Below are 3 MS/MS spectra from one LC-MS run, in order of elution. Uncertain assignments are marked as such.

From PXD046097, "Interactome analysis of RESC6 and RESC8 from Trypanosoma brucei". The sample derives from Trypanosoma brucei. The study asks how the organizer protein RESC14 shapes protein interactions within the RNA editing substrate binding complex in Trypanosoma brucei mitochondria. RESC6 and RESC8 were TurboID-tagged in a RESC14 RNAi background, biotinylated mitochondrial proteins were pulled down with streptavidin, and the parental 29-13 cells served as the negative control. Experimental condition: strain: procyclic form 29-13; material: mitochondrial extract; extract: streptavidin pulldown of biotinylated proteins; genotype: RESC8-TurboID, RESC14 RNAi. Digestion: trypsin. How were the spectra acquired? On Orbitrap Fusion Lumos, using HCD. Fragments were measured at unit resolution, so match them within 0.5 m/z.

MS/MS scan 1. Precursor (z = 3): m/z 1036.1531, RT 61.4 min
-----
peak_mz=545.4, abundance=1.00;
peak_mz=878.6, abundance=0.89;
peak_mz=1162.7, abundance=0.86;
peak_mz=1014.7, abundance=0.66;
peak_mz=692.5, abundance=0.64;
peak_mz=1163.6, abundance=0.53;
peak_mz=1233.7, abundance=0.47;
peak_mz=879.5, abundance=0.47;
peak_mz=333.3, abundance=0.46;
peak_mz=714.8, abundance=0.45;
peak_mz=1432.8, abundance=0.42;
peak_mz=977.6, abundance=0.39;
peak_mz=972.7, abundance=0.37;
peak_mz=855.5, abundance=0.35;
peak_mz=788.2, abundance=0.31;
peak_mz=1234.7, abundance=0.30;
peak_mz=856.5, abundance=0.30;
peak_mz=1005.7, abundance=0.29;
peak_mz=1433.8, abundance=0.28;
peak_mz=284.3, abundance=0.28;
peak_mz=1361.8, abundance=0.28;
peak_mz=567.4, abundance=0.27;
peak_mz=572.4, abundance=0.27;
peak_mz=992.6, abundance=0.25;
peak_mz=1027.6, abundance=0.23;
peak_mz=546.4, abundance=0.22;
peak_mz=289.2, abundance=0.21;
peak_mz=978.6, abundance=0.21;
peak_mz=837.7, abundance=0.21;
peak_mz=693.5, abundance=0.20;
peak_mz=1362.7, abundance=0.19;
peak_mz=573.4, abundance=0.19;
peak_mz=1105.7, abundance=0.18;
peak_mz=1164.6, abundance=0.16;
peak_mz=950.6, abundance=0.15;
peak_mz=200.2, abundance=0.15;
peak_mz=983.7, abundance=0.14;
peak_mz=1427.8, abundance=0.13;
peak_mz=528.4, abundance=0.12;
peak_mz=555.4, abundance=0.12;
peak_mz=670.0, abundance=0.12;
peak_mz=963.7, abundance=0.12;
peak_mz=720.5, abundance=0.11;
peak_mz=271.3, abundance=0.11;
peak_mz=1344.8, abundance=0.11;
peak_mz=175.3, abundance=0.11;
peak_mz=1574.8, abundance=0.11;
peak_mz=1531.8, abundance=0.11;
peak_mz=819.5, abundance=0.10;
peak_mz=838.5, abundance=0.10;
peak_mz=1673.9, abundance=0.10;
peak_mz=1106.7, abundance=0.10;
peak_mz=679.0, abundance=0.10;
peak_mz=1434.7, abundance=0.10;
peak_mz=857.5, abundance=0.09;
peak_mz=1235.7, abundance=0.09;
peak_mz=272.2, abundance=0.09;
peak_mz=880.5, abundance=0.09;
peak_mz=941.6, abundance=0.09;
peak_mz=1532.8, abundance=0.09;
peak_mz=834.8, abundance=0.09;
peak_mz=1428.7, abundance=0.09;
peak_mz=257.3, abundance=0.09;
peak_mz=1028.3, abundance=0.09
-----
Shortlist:
1. C[+57.0215]KPADPADPTSSEAFVAQAGQVWFPDSAR at M+1 - likely
Peak annotations:
-----
peak_mz=545.4, abundance=1.00, ann=y5;
peak_mz=878.6, abundance=0.89, ann=y7;
peak_mz=1162.7, abundance=0.86, ann=y10;
peak_mz=1014.7, abundance=0.66, ann=n/a;
peak_mz=692.5, abundance=0.64, ann=y6;
peak_mz=1163.6, abundance=0.53, ann=y10 isotope;
peak_mz=1233.7, abundance=0.47, ann=y11;
peak_mz=879.5, abundance=0.47, ann=y7 isotope;
peak_mz=333.3, abundance=0.46, ann=y3;
peak_mz=714.8, abundance=0.45, ann=n/a;
peak_mz=1432.8, abundance=0.42, ann=y13;
peak_mz=977.6, abundance=0.39, ann=y8;
peak_mz=972.7, abundance=0.37, ann=b19++;
peak_mz=855.5, abundance=0.35, ann=b8;
peak_mz=788.2, abundance=0.31, ann=b15++;
peak_mz=1234.7, abundance=0.30, ann=y11 isotope;
peak_mz=856.5, abundance=0.30, ann=n/a;
peak_mz=1005.7, abundance=0.29, ann=n/a;
peak_mz=1433.8, abundance=0.28, ann=y13 isotope;
peak_mz=284.3, abundance=0.28, ann=n/a;
peak_mz=1361.8, abundance=0.28, ann=y12;
peak_mz=567.4, abundance=0.27, ann=n/a;
peak_mz=572.4, abundance=0.27, ann=b5;
peak_mz=992.6, abundance=0.25, ann=n/a;
peak_mz=1027.6, abundance=0.23, ann=n/a;
peak_mz=546.4, abundance=0.22, ann=y5 isotope;
peak_mz=289.2, abundance=0.21, ann=b2;
peak_mz=978.6, abundance=0.21, ann=y8 isotope;
peak_mz=837.7, abundance=0.21, ann=b16++;
peak_mz=693.5, abundance=0.20, ann=y6 isotope;
peak_mz=1362.7, abundance=0.19, ann=y12 isotope;
peak_mz=573.4, abundance=0.19, ann=n/a;
peak_mz=1105.7, abundance=0.18, ann=y9;
peak_mz=1164.6, abundance=0.16, ann=n/a;
peak_mz=950.6, abundance=0.15, ann=n/a;
peak_mz=200.2, abundance=0.15, ann=n/a;
peak_mz=983.7, abundance=0.14, ann=y18++;
peak_mz=1427.8, abundance=0.13, ann=b14;
peak_mz=528.4, abundance=0.12, ann=y5-NH3;
peak_mz=555.4, abundance=0.12, ann=b5-NH3;
peak_mz=670.0, abundance=0.12, ann=n/a;
peak_mz=963.7, abundance=0.12, ann=b19-H2O++;
peak_mz=720.5, abundance=0.11, ann=n/a;
peak_mz=271.3, abundance=0.11, ann=b2-H2O;
peak_mz=1344.8, abundance=0.11, ann=y12-NH3;
peak_mz=175.3, abundance=0.11, ann=y1;
peak_mz=1574.8, abundance=0.11, ann=b15;
peak_mz=1531.8, abundance=0.11, ann=y14;
peak_mz=819.5, abundance=0.10, ann=n/a;
peak_mz=838.5, abundance=0.10, ann=n/a;
peak_mz=1673.9, abundance=0.10, ann=b16;
peak_mz=1106.7, abundance=0.10, ann=y9 isotope;
peak_mz=679.0, abundance=0.10, ann=b13++;
peak_mz=1434.7, abundance=0.10, ann=n/a;
peak_mz=857.5, abundance=0.09, ann=n/a;
peak_mz=1235.7, abundance=0.09, ann=n/a;
peak_mz=272.2, abundance=0.09, ann=n/a;
peak_mz=880.5, abundance=0.09, ann=n/a;
peak_mz=941.6, abundance=0.09, ann=n/a;
peak_mz=1532.8, abundance=0.09, ann=y14 isotope;
peak_mz=834.8, abundance=0.09, ann=n/a;
peak_mz=1428.7, abundance=0.09, ann=b14 isotope;
peak_mz=257.3, abundance=0.09, ann=n/a;
peak_mz=1028.3, abundance=0.09, ann=n/a
-----

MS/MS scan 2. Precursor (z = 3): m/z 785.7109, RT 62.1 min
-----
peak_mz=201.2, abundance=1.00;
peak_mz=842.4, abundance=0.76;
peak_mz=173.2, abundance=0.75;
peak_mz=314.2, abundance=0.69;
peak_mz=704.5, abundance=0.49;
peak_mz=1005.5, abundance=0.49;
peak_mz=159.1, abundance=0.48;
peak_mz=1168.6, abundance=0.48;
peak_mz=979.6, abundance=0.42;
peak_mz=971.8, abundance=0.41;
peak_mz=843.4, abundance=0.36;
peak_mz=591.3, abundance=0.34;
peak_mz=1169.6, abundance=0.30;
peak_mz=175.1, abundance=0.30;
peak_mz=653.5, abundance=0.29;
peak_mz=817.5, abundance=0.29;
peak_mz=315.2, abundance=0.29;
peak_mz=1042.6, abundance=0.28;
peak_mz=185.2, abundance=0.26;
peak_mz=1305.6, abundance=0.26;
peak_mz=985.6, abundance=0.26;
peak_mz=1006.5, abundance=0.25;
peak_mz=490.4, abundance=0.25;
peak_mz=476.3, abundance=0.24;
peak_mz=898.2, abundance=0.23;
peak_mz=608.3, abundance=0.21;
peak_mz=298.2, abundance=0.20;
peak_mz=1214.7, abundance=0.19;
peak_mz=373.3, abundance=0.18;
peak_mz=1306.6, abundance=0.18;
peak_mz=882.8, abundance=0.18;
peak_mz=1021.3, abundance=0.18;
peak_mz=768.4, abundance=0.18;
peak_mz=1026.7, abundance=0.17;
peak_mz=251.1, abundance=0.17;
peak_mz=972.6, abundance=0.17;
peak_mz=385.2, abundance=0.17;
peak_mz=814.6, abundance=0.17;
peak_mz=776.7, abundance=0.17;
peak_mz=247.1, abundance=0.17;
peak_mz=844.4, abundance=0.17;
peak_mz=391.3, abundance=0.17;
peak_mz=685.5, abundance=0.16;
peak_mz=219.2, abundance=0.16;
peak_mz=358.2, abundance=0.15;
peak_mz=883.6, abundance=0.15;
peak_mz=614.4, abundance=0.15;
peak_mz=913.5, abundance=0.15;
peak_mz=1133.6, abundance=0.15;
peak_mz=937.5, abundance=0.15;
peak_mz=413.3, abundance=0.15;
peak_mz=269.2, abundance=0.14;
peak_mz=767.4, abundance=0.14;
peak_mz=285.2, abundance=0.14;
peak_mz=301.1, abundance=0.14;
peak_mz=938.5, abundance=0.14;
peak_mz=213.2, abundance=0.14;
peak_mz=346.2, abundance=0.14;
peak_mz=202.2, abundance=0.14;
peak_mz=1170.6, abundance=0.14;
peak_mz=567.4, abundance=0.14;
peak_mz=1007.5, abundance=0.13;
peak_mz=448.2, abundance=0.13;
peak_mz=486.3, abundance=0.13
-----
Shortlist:
1. SLLVFAGDVFHYYPHGTC[+57.0215]DR at M+1 - confident
Peak annotations:
-----
peak_mz=201.2, abundance=1.00, ann=b2;
peak_mz=842.4, abundance=0.76, ann=y7;
peak_mz=173.2, abundance=0.75, ann=a2;
peak_mz=314.2, abundance=0.69, ann=b3;
peak_mz=704.5, abundance=0.49, ann=n/a;
peak_mz=1005.5, abundance=0.49, ann=y8;
peak_mz=159.1, abundance=0.48, ann=n/a;
peak_mz=1168.6, abundance=0.48, ann=y9;
peak_mz=979.6, abundance=0.42, ann=n/a;
peak_mz=971.8, abundance=0.41, ann=y16++;
peak_mz=843.4, abundance=0.36, ann=y7 isotope;
peak_mz=591.3, abundance=0.34, ann=y5-NH3;
peak_mz=1169.6, abundance=0.30, ann=y9 isotope;
peak_mz=175.1, abundance=0.30, ann=y1;
peak_mz=653.5, abundance=0.29, ann=y10++;
peak_mz=817.5, abundance=0.29, ann=n/a;
peak_mz=315.2, abundance=0.29, ann=n/a;
peak_mz=1042.6, abundance=0.28, ann=n/a;
peak_mz=185.2, abundance=0.26, ann=n/a;
peak_mz=1305.6, abundance=0.26, ann=y10;
peak_mz=985.6, abundance=0.26, ann=n/a;
peak_mz=1006.5, abundance=0.25, ann=y8 isotope;
peak_mz=490.4, abundance=0.25, ann=n/a;
peak_mz=476.3, abundance=0.24, ann=n/a;
peak_mz=898.2, abundance=0.23, ann=y15++;
peak_mz=608.3, abundance=0.21, ann=y5;
peak_mz=298.2, abundance=0.20, ann=n/a;
peak_mz=1214.7, abundance=0.19, ann=n/a;
peak_mz=373.3, abundance=0.18, ann=y6++;
peak_mz=1306.6, abundance=0.18, ann=y10 isotope;
peak_mz=882.8, abundance=0.18, ann=n/a;
peak_mz=1021.3, abundance=0.18, ann=y17++;
peak_mz=768.4, abundance=0.18, ann=n/a;
peak_mz=1026.7, abundance=0.17, ann=n/a;
peak_mz=251.1, abundance=0.17, ann=n/a;
peak_mz=972.6, abundance=0.17, ann=n/a;
peak_mz=385.2, abundance=0.17, ann=n/a;
peak_mz=814.6, abundance=0.17, ann=n/a;
peak_mz=776.7, abundance=0.17, ann=y12++;
peak_mz=247.1, abundance=0.17, ann=n/a;
peak_mz=844.4, abundance=0.17, ann=n/a;
peak_mz=391.3, abundance=0.17, ann=n/a;
peak_mz=685.5, abundance=0.16, ann=n/a;
peak_mz=219.2, abundance=0.16, ann=n/a;
peak_mz=358.2, abundance=0.15, ann=n/a;
peak_mz=883.6, abundance=0.15, ann=n/a;
peak_mz=614.4, abundance=0.15, ann=n/a;
peak_mz=913.5, abundance=0.15, ann=n/a;
peak_mz=1133.6, abundance=0.15, ann=n/a;
peak_mz=937.5, abundance=0.15, ann=n/a;
peak_mz=413.3, abundance=0.15, ann=b4;
peak_mz=269.2, abundance=0.14, ann=n/a;
peak_mz=767.4, abundance=0.14, ann=y12-H2O++;
peak_mz=285.2, abundance=0.14, ann=n/a;
peak_mz=301.1, abundance=0.14, ann=n/a;
peak_mz=938.5, abundance=0.14, ann=n/a;
peak_mz=213.2, abundance=0.14, ann=n/a;
peak_mz=346.2, abundance=0.14, ann=n/a;
peak_mz=202.2, abundance=0.14, ann=n/a;
peak_mz=1170.6, abundance=0.14, ann=n/a;
peak_mz=567.4, abundance=0.14, ann=n/a;
peak_mz=1007.5, abundance=0.13, ann=n/a;
peak_mz=448.2, abundance=0.13, ann=n/a;
peak_mz=486.3, abundance=0.13, ann=n/a
-----

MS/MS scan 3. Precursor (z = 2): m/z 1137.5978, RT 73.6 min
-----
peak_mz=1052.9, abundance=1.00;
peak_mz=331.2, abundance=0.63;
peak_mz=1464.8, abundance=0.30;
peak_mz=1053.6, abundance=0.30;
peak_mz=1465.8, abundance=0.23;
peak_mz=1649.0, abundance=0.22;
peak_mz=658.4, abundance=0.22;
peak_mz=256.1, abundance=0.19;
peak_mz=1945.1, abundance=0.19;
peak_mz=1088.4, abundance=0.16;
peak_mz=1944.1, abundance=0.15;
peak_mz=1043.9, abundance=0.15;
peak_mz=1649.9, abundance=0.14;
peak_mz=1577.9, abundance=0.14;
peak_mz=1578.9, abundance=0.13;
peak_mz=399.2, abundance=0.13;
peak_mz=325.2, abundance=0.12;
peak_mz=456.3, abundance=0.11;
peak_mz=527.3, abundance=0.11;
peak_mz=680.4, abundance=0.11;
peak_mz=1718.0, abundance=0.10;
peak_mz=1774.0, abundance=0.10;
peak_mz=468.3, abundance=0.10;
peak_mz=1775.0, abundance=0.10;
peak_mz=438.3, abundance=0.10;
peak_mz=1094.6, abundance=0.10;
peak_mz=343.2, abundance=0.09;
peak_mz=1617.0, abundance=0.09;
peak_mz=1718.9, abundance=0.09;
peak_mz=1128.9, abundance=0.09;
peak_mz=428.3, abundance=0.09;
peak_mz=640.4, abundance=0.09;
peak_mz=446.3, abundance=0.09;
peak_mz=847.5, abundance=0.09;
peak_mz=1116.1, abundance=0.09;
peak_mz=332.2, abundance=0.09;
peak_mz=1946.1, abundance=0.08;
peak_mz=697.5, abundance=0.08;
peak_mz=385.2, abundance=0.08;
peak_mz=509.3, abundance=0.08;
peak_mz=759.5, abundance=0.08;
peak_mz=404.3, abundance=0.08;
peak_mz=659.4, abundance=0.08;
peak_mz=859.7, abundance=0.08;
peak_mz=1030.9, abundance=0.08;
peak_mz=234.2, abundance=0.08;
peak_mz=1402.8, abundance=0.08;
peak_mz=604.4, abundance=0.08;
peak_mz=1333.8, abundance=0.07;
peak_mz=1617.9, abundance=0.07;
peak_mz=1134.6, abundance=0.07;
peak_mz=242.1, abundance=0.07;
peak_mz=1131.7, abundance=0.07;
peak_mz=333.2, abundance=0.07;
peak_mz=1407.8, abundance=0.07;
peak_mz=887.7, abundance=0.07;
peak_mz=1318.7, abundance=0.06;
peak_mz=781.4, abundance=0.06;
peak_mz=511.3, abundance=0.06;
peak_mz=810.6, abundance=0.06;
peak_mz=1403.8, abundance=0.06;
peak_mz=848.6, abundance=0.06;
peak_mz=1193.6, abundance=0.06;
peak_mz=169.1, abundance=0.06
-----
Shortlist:
1. VAPGSTIALGTLVAEITPDDPSK with a sodium ion in place of a proton (+21.982 Da); the site is not settled - probable
Peak annotations:
-----
peak_mz=1052.9, abundance=1.00, ann=y21++;
peak_mz=331.2, abundance=0.63, ann=y3;
peak_mz=1464.8, abundance=0.30, ann=y14;
peak_mz=1053.6, abundance=0.30, ann=n/a;
peak_mz=1465.8, abundance=0.23, ann=y14 isotope;
peak_mz=1649.0, abundance=0.22, ann=y16;
peak_mz=658.4, abundance=0.22, ann=y6;
peak_mz=256.1, abundance=0.19, ann=n/a;
peak_mz=1945.1, abundance=0.19, ann=b20 isotope;
peak_mz=1088.4, abundance=0.16, ann=y22++;
peak_mz=1944.1, abundance=0.15, ann=b20;
peak_mz=1043.9, abundance=0.15, ann=n/a;
peak_mz=1649.9, abundance=0.14, ann=y16 isotope;
peak_mz=1577.9, abundance=0.14, ann=y15;
peak_mz=1578.9, abundance=0.13, ann=y15 isotope;
peak_mz=399.2, abundance=0.13, ann=n/a;
peak_mz=325.2, abundance=0.12, ann=b4;
peak_mz=456.3, abundance=0.11, ann=n/a;
peak_mz=527.3, abundance=0.11, ann=n/a;
peak_mz=680.4, abundance=0.11, ann=b8-NH3;
peak_mz=1718.0, abundance=0.10, ann=n/a;
peak_mz=1774.0, abundance=0.10, ann=n/a;
peak_mz=468.3, abundance=0.10, ann=n/a;
peak_mz=1775.0, abundance=0.10, ann=n/a;
peak_mz=438.3, abundance=0.10, ann=n/a;
peak_mz=1094.6, abundance=0.10, ann=y10;
peak_mz=343.2, abundance=0.09, ann=n/a;
peak_mz=1617.0, abundance=0.09, ann=b17;
peak_mz=1718.9, abundance=0.09, ann=n/a;
peak_mz=1128.9, abundance=0.09, ann=prec-H2O++;
peak_mz=428.3, abundance=0.09, ann=y4-H2O;
peak_mz=640.4, abundance=0.09, ann=y6-H2O;
peak_mz=446.3, abundance=0.09, ann=y4;
peak_mz=847.5, abundance=0.09, ann=n/a;
peak_mz=1116.1, abundance=0.09, ann=n/a;
peak_mz=332.2, abundance=0.09, ann=n/a;
peak_mz=1946.1, abundance=0.08, ann=n/a;
peak_mz=697.5, abundance=0.08, ann=b8;
peak_mz=385.2, abundance=0.08, ann=n/a;
peak_mz=509.3, abundance=0.08, ann=n/a;
peak_mz=759.5, abundance=0.08, ann=y7;
peak_mz=404.3, abundance=0.08, ann=n/a;
peak_mz=659.4, abundance=0.08, ann=y6 isotope;
peak_mz=859.7, abundance=0.08, ann=n/a;
peak_mz=1030.9, abundance=0.08, ann=n/a;
peak_mz=234.2, abundance=0.08, ann=y2;
peak_mz=1402.8, abundance=0.08, ann=b15;
peak_mz=604.4, abundance=0.08, ann=n/a;
peak_mz=1333.8, abundance=0.07, ann=n/a;
peak_mz=1617.9, abundance=0.07, ann=b17 isotope;
peak_mz=1134.6, abundance=0.07, ann=n/a;
peak_mz=242.1, abundance=0.07, ann=n/a;
peak_mz=1131.7, abundance=0.07, ann=n/a;
peak_mz=333.2, abundance=0.07, ann=n/a;
peak_mz=1407.8, abundance=0.07, ann=y13;
peak_mz=887.7, abundance=0.07, ann=n/a;
peak_mz=1318.7, abundance=0.06, ann=n/a;
peak_mz=781.4, abundance=0.06, ann=n/a;
peak_mz=511.3, abundance=0.06, ann=n/a;
peak_mz=810.6, abundance=0.06, ann=b9;
peak_mz=1403.8, abundance=0.06, ann=b15 isotope;
peak_mz=848.6, abundance=0.06, ann=n/a;
peak_mz=1193.6, abundance=0.06, ann=y11;
peak_mz=169.1, abundance=0.06, ann=n/a
-----